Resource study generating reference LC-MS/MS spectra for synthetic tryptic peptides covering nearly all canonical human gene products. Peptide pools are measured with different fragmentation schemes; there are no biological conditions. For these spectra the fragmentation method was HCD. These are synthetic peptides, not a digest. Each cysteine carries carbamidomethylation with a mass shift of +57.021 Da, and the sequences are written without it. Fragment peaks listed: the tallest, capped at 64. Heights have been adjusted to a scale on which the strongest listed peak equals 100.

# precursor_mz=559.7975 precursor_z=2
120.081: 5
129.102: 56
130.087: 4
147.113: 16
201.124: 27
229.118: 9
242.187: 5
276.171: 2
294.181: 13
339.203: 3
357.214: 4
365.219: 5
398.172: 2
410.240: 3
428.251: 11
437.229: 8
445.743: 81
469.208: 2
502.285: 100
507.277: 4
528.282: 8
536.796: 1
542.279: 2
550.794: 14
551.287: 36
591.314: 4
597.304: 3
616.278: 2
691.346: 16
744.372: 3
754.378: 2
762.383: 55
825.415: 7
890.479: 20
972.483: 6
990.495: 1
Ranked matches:
1. DLKAYYAFK (prob. 0.99)
Modified residues: none
Formula: C55H79N11O14
Stretches of unproven order: none
Explained peaks: 502.285 is y8^2, 445.743 is y7^2, 129.102 is y1-H2O, 762.383 is y6, 551.287 is p-NH3^2, 201.124 is a2, 890.479 is y7, 691.346 is y5, 147.113 is y1, 550.794 is p-H2O^2, 294.181 is y2, 428.251 is b4, 229.118 is b2, 437.229 is y7-NH3^2, 528.282 is y4, 825.415 is b7, 972.483 is b8, 365.219 is y3, 242.187 is int(LK), 120.081 is F immonium, 130.087 is y1-NH3, 357.214 is b3, 591.314 is b5, 339.203 is b3-H2O, 410.240 is b4-H2O, 754.378 is b6, 469.208 is int(AYYA), 276.171 is y2-H2O, 398.172 is int(AYY)